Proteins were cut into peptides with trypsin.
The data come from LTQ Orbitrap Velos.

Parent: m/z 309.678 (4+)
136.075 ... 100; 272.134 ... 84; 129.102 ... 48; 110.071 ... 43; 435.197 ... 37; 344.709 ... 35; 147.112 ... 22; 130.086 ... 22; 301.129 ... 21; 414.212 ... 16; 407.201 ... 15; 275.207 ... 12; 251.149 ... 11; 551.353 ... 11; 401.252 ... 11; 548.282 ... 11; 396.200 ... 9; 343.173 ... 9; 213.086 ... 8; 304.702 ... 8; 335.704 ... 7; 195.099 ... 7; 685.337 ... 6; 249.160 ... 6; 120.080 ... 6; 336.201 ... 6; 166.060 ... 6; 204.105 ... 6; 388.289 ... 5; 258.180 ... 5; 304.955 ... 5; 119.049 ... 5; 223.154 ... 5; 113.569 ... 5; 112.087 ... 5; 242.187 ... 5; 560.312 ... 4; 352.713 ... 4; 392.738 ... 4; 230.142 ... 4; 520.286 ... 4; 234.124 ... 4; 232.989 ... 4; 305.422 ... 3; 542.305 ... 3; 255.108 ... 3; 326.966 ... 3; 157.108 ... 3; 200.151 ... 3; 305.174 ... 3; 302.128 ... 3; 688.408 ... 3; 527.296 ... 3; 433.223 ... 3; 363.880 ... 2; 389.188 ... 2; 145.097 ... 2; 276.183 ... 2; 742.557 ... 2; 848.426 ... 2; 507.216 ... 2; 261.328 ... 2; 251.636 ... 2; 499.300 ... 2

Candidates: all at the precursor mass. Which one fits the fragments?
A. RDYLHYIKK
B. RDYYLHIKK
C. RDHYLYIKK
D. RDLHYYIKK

Answer: A
How many b and y ions match? 14 for A, 6 for B, 8 for C and 8 for D.

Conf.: very strong
Explained peaks: imm. H 110.071; imm. R-NH3 112.087; y1-H2O 129.102; y1-NH3 130.086; imm. Y 136.075; y1 147.112; int(LH-CO) 223.154; y5 3+ 230.142; int(IK) 242.187; int(LH) 251.149; b2-NH3 255.108; y2-NH3 258.180; b2 272.134; y2 275.207; y4 2+ 276.183; int(HY) 301.129; precursor-H2O 4+ 305.174; precursor-NH3 4+ 305.422; b5 2+ 343.173; y5 2+ 344.709; y3 388.289; y6-NH3 2+ 392.738; y6 2+ 401.252; a3 407.201; int(YLH) 414.212; b3 435.197; a4 520.286; int(LHYI) 527.296; int(HYIK) 542.305; b4 548.282; y4 551.353; b5 685.337; y5 688.408